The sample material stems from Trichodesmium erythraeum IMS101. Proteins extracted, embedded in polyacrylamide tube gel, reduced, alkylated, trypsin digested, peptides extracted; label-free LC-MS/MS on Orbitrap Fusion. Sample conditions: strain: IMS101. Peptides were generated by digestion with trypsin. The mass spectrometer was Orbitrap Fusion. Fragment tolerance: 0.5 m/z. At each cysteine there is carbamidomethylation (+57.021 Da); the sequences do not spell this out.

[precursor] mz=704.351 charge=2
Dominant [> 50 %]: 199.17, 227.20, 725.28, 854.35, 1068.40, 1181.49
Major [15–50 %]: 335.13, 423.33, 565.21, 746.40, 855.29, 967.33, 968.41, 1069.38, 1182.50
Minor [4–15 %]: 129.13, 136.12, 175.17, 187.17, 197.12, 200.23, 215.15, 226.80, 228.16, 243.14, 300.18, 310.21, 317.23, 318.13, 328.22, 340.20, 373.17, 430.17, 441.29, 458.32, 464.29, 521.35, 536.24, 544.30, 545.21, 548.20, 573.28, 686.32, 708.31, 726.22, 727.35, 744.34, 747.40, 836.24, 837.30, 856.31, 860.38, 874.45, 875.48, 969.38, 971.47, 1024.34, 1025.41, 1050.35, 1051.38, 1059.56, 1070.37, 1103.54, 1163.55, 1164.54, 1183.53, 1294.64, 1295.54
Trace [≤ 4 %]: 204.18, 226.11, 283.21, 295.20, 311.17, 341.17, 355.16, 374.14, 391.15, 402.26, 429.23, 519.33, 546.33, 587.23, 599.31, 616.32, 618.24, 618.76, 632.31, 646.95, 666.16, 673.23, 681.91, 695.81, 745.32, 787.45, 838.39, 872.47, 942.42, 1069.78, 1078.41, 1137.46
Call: IIITLECTECR, probability 0.99
Modified residues: only the fixed ones | Elemental formula: C58H102N16O20S2 | Backbone bonds with an ion: 10 of 10 | Source protein: Large ribosomal subunit protein bL33 (rpmG, Q10Y90) | Protein positions: 7-17 | Neutral mass: 1406.687 Da | Order not shown by the fragments: none
Fragment matches: 175.17 is y1; 199.17 is a2; 227.20 is b2; 318.13 is y2-NH3; 335.13 is y2; 340.20 is b3; 423.33 is b4-H2O; 441.29 is b4; 464.29 is y3; 548.20 is y4-NH3; 565.21 is y4; 708.31 is y5-NH3; 725.28 is y5; 726.22 is y5 iso1; 836.24 is y6-H2O; 854.35 is y6; 855.29 is y6 iso1; 967.33 is y7; 968.41 is y7 iso1; 1050.35 is y8-H2O; 1068.40 is y8; 1069.38 is y8 iso1; 1163.55 is y9-H2O; 1181.49 is y9; 1182.50 is y9 iso1; 1294.64 is y10; 1295.54 is y10 iso1